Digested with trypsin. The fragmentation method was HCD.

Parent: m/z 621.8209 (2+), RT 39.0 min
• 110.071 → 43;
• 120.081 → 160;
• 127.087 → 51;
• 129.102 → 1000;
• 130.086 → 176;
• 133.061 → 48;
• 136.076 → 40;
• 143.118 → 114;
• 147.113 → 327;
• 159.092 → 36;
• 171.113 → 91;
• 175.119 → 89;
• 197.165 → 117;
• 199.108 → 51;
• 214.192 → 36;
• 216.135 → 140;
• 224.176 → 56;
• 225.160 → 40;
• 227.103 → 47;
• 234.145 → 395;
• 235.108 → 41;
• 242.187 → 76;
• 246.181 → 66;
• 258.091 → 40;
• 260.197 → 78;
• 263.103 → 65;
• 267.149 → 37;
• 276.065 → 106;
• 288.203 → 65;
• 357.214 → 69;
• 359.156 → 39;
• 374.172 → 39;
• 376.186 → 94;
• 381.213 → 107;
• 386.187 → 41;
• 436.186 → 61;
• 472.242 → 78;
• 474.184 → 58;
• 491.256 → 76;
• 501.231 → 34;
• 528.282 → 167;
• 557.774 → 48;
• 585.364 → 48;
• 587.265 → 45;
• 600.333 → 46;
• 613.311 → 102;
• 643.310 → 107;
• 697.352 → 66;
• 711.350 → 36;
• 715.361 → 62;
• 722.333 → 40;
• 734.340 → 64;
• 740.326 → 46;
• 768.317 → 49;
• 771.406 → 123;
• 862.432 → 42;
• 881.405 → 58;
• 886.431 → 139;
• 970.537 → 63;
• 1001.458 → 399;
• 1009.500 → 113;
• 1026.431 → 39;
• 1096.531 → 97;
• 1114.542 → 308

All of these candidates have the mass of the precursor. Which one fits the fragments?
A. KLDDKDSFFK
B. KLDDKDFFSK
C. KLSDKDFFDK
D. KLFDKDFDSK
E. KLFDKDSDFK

Selected: B, KLDDKDFFSK. Matched fragment ions of the b and y series: 15 for A, 19 for B, 8 for C, 9 for D and 7 for E.

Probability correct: 0.99
Annotation:
129.102 y1-H2O
1001.458 y8
234.145 y2
147.113 y1
1114.542 y9
130.086 y1-NH3
528.282 y4
120.081 Imm-F
216.135 y2-H2O
886.431 y7
771.406 y6
1009.500 b8
381.213 y3
643.310 y5
613.311 parent-NH3++
1096.531 b9
472.242 b4
242.187 b2
357.214 b3
697.352 b6-H2O
263.103 internal DF
715.361 b6
474.184 internal DDKD
224.176 b2-H2O
557.774 y9++
600.333 b5
862.432 b7
235.108 internal FS
225.160 b2-NH3
359.156 internal DDK
214.192 a2
501.231 y8++